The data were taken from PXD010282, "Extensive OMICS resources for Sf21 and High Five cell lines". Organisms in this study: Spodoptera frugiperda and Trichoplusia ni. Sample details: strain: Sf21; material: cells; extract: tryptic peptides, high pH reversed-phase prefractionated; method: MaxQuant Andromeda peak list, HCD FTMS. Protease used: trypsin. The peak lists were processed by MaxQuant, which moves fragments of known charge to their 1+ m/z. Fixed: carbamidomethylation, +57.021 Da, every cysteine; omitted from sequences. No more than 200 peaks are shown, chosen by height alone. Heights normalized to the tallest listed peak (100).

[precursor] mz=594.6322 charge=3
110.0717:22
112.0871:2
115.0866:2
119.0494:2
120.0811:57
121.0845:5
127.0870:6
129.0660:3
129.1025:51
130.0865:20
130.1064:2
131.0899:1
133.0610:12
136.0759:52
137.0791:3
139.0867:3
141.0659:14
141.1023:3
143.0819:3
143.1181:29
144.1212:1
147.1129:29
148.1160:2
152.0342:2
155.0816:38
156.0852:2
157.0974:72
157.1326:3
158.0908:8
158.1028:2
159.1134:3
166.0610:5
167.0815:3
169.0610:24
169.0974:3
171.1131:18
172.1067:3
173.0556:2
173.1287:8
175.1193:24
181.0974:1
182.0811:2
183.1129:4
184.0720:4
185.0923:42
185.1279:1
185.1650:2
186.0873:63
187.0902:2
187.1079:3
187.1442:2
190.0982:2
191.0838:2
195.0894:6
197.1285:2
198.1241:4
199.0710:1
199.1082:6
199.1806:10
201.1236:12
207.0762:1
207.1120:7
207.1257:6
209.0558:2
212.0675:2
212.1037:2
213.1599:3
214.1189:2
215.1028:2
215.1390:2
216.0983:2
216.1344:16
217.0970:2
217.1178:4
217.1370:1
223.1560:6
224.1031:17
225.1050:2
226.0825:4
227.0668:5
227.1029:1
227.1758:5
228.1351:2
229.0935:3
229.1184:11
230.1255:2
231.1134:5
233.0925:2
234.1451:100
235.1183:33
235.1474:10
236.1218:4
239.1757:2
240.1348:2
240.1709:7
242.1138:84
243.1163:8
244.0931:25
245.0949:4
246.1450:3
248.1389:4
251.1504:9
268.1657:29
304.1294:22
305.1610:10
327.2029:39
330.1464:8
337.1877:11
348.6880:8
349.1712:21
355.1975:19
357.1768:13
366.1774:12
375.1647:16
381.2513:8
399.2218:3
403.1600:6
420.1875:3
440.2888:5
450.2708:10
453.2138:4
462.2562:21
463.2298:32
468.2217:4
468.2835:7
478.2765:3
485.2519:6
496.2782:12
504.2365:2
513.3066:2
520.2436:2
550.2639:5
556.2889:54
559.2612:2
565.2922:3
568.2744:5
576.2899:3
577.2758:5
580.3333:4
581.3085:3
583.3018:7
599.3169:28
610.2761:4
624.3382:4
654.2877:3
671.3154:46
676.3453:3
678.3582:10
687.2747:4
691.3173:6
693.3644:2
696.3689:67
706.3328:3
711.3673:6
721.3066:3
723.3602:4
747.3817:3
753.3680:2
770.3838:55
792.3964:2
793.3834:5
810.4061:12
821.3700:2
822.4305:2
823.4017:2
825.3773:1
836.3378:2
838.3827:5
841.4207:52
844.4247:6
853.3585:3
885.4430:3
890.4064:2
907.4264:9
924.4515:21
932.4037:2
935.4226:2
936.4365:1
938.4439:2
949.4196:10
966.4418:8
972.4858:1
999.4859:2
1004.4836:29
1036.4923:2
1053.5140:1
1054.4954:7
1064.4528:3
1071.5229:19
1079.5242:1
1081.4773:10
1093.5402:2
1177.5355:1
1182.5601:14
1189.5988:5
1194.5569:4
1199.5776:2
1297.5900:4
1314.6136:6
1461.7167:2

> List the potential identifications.
SPGLLDQFNNPHIDSK
Confidence: 0.99

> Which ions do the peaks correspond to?
  110.0717 imm(H)
  120.0811 imm(F)
  121.0845 imm(F) isotope
  127.0870 internal-PG-CO
  129.1025 y1-H2O
  130.0865 y1-NH3
  130.1064 y1-H2O isotope
  131.0899 y1-NH3 isotope
  143.1181 internal-GL-CO
  144.1212 internal-GL-CO isotope
  147.1129 y1
  148.1160 y1 isotope
  155.0816 internal-PG
  156.0852 internal-PG isotope
  157.0974 a2
  158.1028 a2 isotope
  167.0815 b2-H2O
  171.1131 internal-GL
  185.0923 b2
  199.1806 internal-LL-CO
  201.1236 internal-LD-CO
  207.1257 internal-PH-CO
  212.1037 internal-NP
  214.1189 a3
  216.0983 internal-DQ-CO
  216.1344 y2-H2O
  217.1178 y2-NH3
  217.1370 y2-H2O isotope
  223.1560 internal-HI-CO
  224.1031 b3-H2O
  225.1050 b3-H2O isotope
  227.1758 internal-LL
  229.0935 internal-NN
  229.1184 internal-LD
  234.1451 y2
  235.1183 internal-PH
  235.1474 y2 isotope
  236.1218 internal-PH isotope
  242.1138 b3
  243.1163 b3 isotope
  244.0931 internal-DQ
  245.0949 internal-DQ isotope
  251.1504 internal-HI
  268.1657 internal-PGL
  327.2029 a4
  337.1877 b4-H2O
  348.6880 y6^2
  349.1712 y3
  355.1975 b4
  357.1768 internal-LDQ
  366.1774 internal-HID
  381.2513 internal-PGLL
  399.2218 internal-GLLD
  440.2888 a5
  450.2708 b5-H2O
  462.2562 y4
  463.2298 internal-PHID
  468.2835 b5
  496.2782 internal-PGLLD
  550.2639 internal-PHIDS
  581.3085 y5-H2O
  599.3169 y5
  624.3382 internal-PGLLDQ
  678.3582 y6-H2O
  696.3689 y6
  711.3673 b7
  792.3964 y7-H2O
  793.3834 y7-NH3
  810.4061 y7
  907.4264 y8-NH3
  924.4515 y8
  972.4858 b9
  1053.5140 y9-H2O
  1054.4954 y9-NH3
  1071.5229 y9
  1182.5601 y10-NH3
  1199.5776 y10
  1297.5900 y11-NH3
  1314.6136 y11

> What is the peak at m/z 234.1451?
The signal at m/z 234.1451 corresponds to y2, namely the last 2 residues (SK), charge 1+.

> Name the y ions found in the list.
y1, y2, y3, y4, y5, y6, y7, y8, y9, y10 and y11.

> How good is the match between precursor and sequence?
The calculated m/z comes out at 594.6321, for an error of +0.2 ppm.

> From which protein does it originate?
Nuclear pore complex protein Nup93-like (LOC118273474, A0A9R0DR69, Spodoptera frugiperda), residues 594 to 609; number of other genes with the same peptide: 1.